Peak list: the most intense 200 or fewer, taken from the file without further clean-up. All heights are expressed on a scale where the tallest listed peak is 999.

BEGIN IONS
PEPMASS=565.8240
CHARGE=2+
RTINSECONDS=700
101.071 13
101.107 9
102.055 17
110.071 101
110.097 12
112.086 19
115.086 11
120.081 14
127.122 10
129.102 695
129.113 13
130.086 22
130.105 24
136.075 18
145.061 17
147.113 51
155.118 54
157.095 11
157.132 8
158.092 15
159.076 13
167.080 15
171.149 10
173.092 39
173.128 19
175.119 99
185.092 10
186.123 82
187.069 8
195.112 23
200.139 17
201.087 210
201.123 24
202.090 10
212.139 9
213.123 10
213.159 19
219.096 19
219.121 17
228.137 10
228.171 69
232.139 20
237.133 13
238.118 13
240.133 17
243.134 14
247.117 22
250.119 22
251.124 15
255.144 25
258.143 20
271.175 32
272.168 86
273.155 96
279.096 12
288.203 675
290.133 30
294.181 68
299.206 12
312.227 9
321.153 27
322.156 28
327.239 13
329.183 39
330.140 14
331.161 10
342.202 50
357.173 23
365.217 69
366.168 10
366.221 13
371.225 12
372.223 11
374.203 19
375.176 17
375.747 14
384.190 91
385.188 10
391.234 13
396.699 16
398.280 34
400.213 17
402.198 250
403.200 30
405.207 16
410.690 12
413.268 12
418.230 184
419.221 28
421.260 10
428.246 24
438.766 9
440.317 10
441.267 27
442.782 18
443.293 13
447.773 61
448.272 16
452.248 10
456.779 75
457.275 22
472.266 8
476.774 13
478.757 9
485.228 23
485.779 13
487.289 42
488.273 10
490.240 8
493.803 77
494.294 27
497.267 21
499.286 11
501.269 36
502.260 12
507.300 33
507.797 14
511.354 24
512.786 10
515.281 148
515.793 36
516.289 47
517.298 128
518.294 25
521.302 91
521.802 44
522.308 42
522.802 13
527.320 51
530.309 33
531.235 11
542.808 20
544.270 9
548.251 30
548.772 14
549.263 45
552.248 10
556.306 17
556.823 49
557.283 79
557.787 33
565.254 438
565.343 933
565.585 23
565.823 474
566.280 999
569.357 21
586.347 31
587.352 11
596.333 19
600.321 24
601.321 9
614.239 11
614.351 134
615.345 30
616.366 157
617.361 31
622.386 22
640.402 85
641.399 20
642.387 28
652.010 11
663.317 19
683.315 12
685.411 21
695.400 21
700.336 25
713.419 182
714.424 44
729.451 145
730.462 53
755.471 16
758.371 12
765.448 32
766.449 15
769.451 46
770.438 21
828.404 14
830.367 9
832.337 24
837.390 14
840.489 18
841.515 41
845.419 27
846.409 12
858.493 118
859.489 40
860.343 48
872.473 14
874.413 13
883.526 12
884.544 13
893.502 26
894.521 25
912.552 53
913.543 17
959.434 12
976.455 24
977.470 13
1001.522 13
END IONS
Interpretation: SGKEIVVKAEA
ID confidence: 99%
Molecular formula: C49H87N13O17
Precursor mass error: -0.7 ppm
Intensity explained: 33%
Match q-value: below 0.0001
Protein: Large ribosomal subunit protein bL32 (rpmF, B2UMG0)
Protein's organism: Akkermansia muciniphila
Neutral mass: 1129.633 Da
Annotation:
101.107: K immonium
102.055: E immonium
145.061: b2
201.087: y2-H2O
202.090: y2-H2O 13C
219.096: y2
255.144: b3-H2O
258.143: b5^2
273.155: b3
290.133: y3
299.206: internal VKA
312.227: internal IVV
327.239: internal VVK
329.183: internal KAE
342.202: internal EIV
374.203: a4
384.190: b4-H2O
402.198: b4
403.200: b4 13C
418.230: y4
421.260: b8^2
441.267: internal EIVV
447.773: b9-H2O^2
448.272: b9-H2O^2 13C
456.779: b9^2
487.289: a5
493.803: y9^2
497.267: b5-H2O
499.286: y5-H2O
512.786: b10-NH3^2
515.281: b5
516.289: b5 13C
517.298: y5
521.302: b10^2
521.802: b10^2 13C
522.308: b10^2 13C2
556.823: precursor-H2O^2
565.823: precursor^2
614.351: b6
616.366: y6
713.419: b7
714.424: b7 13C
729.451: y7
730.462: y7 13C
840.489: y8-H2O
841.515: b8
858.493: y8
859.489: y8 13C
912.552: b9

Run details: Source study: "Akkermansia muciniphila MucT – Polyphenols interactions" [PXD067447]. Material from Akkermansia muciniphila ATCC BAA-835 was analysed. Digest: trypsin. Fragmentation by HCD; spectra measured on Orbitrap Exploris 480.